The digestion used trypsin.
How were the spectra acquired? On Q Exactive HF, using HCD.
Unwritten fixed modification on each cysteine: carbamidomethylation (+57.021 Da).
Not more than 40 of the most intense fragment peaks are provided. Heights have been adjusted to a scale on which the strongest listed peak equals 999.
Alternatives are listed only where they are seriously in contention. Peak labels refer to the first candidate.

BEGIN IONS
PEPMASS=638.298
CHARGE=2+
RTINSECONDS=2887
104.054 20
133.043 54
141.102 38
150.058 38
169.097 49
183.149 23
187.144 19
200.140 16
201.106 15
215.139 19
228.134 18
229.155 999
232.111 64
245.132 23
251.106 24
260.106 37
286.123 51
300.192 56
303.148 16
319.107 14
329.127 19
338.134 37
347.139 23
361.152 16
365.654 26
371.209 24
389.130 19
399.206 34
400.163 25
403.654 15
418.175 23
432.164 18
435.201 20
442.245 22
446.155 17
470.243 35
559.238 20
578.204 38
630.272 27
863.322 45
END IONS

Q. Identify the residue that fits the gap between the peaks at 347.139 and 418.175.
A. Difference 71.036, in line with alanine (A) (residue mass 71.037).

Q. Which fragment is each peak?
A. 229.155: y2 +PL; 300.192: y3 +A; 260.106: b2 +CV; 347.139: b3 +S; 418.175: b4 +A; 578.204: b5 +C; 863.322: b8 +PMG; 329.127: b3-H2O; 400.163: b4-H2O; 133.043: a1; 232.111: a2; 141.102: internal-AP-CO; 169.097: internal-AP; 286.123: internal-PMG; 319.107: internal-SAC; 389.130: internal-CPM; 399.206: internal-PMGL; 446.155: internal-CPMG; 470.243: internal-PMGLA; 104.054: Imm-M

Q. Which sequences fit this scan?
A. CVSACPMGLAPL
Conf.: 99%

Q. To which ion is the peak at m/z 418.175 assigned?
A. Peak at m/z 418.175, assigned b4: the first 4 residues (CVSA), charge 1+.

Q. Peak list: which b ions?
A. b2, b3, b4, b5 and b8.

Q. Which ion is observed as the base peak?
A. The peak at m/z 229.155 is assigned to y2, which represents the last 2 residues (PL), charge 1+.

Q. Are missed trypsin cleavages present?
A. No site was missed.